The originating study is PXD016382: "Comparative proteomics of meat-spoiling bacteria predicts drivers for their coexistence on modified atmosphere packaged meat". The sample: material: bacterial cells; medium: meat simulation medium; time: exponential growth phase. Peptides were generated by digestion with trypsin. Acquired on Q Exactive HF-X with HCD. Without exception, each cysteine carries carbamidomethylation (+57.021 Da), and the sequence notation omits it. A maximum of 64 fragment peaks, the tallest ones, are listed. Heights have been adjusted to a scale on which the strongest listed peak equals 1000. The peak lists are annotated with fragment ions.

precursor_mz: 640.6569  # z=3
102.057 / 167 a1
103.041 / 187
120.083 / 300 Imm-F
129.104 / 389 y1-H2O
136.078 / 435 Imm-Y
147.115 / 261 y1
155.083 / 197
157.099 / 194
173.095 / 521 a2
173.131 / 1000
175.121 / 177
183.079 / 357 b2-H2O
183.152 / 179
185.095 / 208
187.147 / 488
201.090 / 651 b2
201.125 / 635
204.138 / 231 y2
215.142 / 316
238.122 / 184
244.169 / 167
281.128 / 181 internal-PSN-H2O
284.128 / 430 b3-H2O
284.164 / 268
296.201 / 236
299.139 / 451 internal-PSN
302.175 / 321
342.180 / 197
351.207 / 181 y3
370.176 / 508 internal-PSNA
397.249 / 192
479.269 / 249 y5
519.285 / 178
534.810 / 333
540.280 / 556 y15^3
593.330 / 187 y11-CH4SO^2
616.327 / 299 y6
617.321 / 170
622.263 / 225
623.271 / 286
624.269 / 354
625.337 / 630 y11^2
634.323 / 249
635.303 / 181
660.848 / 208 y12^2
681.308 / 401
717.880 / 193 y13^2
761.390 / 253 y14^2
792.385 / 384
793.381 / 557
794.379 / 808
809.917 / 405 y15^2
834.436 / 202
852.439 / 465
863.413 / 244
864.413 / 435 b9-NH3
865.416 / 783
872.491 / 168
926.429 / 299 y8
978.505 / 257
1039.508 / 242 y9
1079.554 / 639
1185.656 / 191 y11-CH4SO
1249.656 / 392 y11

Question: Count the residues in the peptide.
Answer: Residue count: 18.

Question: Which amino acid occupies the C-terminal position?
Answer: Lysine, i.e. K.

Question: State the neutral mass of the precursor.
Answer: Using (m/z − 1.00728) × 3, the mass is 1918.949 Da.

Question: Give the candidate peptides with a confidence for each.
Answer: EATPSNAPILYM[Oxidation]HGAFGK 99%